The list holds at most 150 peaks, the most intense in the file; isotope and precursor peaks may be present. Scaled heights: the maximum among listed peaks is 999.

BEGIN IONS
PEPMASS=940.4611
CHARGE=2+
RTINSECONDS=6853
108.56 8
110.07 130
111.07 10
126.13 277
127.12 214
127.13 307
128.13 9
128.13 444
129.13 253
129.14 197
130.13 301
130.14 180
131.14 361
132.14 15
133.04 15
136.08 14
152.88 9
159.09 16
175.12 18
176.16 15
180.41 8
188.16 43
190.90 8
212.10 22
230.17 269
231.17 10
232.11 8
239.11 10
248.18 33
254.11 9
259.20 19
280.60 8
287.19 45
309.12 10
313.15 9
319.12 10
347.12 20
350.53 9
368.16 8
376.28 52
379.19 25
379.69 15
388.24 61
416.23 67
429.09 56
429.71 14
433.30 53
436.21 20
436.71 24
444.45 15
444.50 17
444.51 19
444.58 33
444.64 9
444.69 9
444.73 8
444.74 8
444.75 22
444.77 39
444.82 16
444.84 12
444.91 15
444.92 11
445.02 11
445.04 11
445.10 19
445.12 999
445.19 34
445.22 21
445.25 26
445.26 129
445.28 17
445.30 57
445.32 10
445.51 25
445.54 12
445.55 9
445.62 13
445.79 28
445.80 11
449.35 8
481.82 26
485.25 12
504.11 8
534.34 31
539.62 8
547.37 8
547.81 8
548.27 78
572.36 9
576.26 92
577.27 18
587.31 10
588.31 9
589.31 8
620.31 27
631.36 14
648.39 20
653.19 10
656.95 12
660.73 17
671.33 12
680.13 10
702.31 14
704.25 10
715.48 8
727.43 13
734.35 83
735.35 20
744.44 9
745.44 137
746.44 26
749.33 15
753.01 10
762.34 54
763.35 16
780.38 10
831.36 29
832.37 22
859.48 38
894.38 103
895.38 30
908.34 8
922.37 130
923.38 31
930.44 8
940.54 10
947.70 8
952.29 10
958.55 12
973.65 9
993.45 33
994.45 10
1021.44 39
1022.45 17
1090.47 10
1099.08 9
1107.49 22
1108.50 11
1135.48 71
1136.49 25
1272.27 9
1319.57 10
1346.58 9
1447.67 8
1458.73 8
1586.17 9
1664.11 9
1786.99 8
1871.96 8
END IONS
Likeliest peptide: [+229.1629]-GEC[+57.0215]WC[+57.0215]VNPNTGK[+229.1629]
Match confidence: 0.99
Also possible: n/a
Calculated monoisotopic mass: 1878.9122 Da; Measured neutral mass: 1878.908 Da; Residues whose order the peaks leave open: none
Fragment ions: reporter ion = 128.13; reporter ion = 131.14; reporter ion = 127.13; reporter ion = 130.13; reporter ion = 126.13; tag ion = 230.17; reporter ion = 129.13; reporter ion = 127.12; reporter ion = 129.14; reporter ion = 130.14; y(5) = 745.44; b(5) = 922.37; a(5) = 894.38; b(3) = 576.26; a(4) = 734.35; a(3) = 548.27; b(7) = 1135.48; b(2) = 416.23; a(2) = 388.24; b(4) = 762.34; y(2) = 433.30; y(1) = 376.28; b(1) = 287.19; b(6) = 1021.44; y(6) = 859.48; a(6) = 993.45; b(5) isotope = 923.38; y(3) = 534.34; a(5) isotope = 895.38; y(5) isotope = 746.44; b(7) isotope = 1136.49; a(7) = 1107.49; a(4) isotope = 735.35; y(4) = 648.39; a(1) = 259.20; b(3) isotope = 577.27; b(6) isotope = 1022.45; b(4) isotope = 763.35; imm. W = 159.09; imm. C(cam) = 133.04; reporter ion isotope = 132.14; y(4)-17 = 631.36; y(5)-18 = 727.43; y(7) = 958.55; a(6) isotope = 994.45; tag ion isotope = 231.17; reporter ion = 128.13; internal PNT = 313.15; b(9) = 1346.58; y(10)-17 = 1447.67

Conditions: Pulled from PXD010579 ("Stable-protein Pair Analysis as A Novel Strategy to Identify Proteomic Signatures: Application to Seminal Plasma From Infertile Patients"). The sample originates from Homo sapiens. Conditions of this sample: material: seminal plasma. Enzymatic digestion was performed using trypsin. The peptide ions were fragmented by HCD; the mass spectrometer was LTQ Orbitrap Velos.